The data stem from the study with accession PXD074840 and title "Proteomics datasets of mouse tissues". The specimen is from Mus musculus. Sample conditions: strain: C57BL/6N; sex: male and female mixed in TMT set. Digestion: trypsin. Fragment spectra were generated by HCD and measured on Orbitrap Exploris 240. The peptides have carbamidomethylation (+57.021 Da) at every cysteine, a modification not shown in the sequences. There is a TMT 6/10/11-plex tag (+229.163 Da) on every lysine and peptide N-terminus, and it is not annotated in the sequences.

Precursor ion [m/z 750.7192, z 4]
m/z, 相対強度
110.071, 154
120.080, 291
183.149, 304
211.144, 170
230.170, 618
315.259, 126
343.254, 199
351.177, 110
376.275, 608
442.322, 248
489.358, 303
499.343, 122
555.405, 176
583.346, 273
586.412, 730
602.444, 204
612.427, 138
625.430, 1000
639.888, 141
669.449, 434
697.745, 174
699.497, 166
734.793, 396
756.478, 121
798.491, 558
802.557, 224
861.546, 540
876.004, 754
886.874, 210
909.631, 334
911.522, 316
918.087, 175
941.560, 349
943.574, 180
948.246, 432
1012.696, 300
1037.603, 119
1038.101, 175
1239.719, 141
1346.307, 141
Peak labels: 376.275 [y1], 489.358 [y2], 586.412 [y3], 699.497 [y4], 909.631 [y6], 625.430 [y9^2], 756.478 [y11^2], 861.546 [y13^2], 918.087 [y14^2], 734.793 [y17^3], 343.254 [b1], 442.322 [b2], 555.405 [b3], 669.449 [b4], 798.491 [b5], 583.346 [b8^2], 639.888 [b9^2], 876.004 [b13^2], 911.522 [b14^2], 697.745 [b16^3], 1037.603 [b16-NH3^2], 315.259 [a1], 183.149 [int LP-CO], 211.144 [int LP], 120.080 [imm. F], 230.170 [cleaved tag], 1038.101 [b16-NH3^2+i]
First choice: LVINEPNRLPLFDAIRPLIPLK
ID confidence: high
PTMs: only the fixed ones | Elemental formula: C136[13C]8H241N33[15N]2O33 | Error: +0.4 ppm | Explained intensity: 78% | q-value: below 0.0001 | From protein: Harmonin (Ush1c, Q9ES64) | Residues: 48-69 | Order not fixed by the main ion series: P6-R8, P10-L11, F12-D13, I15-R16, P17-L18
Apparently also in the isolation window: VAVLGASGGIGQPLSLLLK (3+, m/z 751.14): 499.343 [b3], 602.444 [y3], 612.427 [b4], 802.557 [y5], 941.560 [b9], 1012.696 [y7], 1239.719 [b12]